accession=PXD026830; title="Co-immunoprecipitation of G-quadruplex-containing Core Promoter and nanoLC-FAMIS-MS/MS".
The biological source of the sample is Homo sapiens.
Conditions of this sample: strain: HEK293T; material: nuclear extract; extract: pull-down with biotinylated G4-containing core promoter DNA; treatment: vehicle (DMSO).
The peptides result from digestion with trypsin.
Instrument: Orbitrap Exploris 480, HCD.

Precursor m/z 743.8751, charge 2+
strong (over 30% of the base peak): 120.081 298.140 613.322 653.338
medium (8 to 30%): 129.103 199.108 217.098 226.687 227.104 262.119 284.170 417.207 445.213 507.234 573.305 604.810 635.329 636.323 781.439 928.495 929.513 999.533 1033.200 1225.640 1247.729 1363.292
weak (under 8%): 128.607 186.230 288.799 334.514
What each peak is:
m/z 653.338: y6
m/z 613.322: y11++
m/z 298.140: internal-PEA
m/z 120.081: imm. F
m/z 262.119: b2
m/z 227.104: internal-PE
m/z 1225.640: y11
m/z 928.495: y8
m/z 604.810: y11-NH3++
m/z 999.533: y9
m/z 781.439: y7
m/z 635.329: y6-H2O
m/z 199.108: internal-PE-CO
m/z 129.103: y1-H2O
m/z 573.305: internal-PEAFK
m/z 507.234: internal-PGNTH
m/z 284.170: y2
Assignment: FNPEAFKPGNTHK
ID confidence: 0.99
Chemical formula: C68H99N19O19; Calculated monoisotopic mass: 1485.7365 Da; Precursor mass error: -0.5 ppm; Explained intensity: 76%; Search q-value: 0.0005; Protein: Protein RRP5 homolog (PDCD11, Q14690); Protein's organism: Homo sapiens; Precursor neutral mass: 1485.736 Da; Termini: one end was not made by the enzyme; Order not shown by the fragments: F1-N2, P3-E4, P8-T11, H12-K13